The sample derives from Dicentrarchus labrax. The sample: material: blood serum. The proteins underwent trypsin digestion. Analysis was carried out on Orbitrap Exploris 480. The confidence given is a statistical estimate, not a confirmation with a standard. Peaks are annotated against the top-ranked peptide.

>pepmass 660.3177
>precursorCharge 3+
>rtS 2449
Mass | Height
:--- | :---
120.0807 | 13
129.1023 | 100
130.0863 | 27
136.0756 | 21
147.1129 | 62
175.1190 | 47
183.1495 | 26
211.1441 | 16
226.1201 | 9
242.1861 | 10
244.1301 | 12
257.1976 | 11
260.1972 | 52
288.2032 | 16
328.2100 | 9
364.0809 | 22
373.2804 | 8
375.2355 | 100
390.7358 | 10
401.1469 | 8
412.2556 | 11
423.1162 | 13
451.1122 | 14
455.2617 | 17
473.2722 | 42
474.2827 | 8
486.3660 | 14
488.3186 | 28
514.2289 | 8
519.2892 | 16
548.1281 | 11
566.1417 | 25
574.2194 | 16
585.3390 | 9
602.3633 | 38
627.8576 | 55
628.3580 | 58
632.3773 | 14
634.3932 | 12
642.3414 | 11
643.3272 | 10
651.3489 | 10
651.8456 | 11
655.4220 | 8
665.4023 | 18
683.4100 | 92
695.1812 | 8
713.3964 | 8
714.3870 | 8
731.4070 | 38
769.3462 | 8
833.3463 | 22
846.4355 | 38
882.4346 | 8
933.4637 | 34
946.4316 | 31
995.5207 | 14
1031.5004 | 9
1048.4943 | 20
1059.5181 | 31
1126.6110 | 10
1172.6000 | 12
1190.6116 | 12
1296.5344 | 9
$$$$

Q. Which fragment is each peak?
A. 175.1190 y1 +R; 288.2032 y2 +I; 375.2355 y3 +S; 488.3186 y4 +I; 602.3633 y5 +N; 731.4070 y6 +E; 846.4355 y7 +D; 933.4637 y8 +S; 1048.4943 y9 +D; 1296.5344 y11 +PC[Trioxidation]; 257.1976 b2 +KK; 129.1023 b2++; 473.2722 b4 +DT; 683.4100 b6 +PL; 390.7358 b7++ +P; 585.3390 y5-NH3; 713.3964 y6-H2O; 455.2617 b4-H2O; 665.4023 b6-H2O; 183.1495 internal PL-CO; 211.1441 internal PL; 244.1301 internal KD; 364.0809 internal PC[Trioxidation]D; 451.1122 internal PC[Trioxidation]DS; 566.1417 internal PC[Trioxidation]DSD; 574.2194 internal PLPC[Trioxidation]D; 695.1812 internal PC[Trioxidation]DSDE

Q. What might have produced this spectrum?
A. KKDTPLPC[Trioxidation]DSDENISIR
Confidence: strong, 90%

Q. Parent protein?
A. Alpha-2-macroglobulin (LOC127362163, A0A8P4KEH9), residues 476 to 492; it is shared, with other genes numbering 9.

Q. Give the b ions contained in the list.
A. b2, b4, b6 and b7.

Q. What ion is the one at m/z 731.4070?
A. m/z 731.4070 is labelled y6, which refers to the last 6 residues (ENISIR), charge 1+.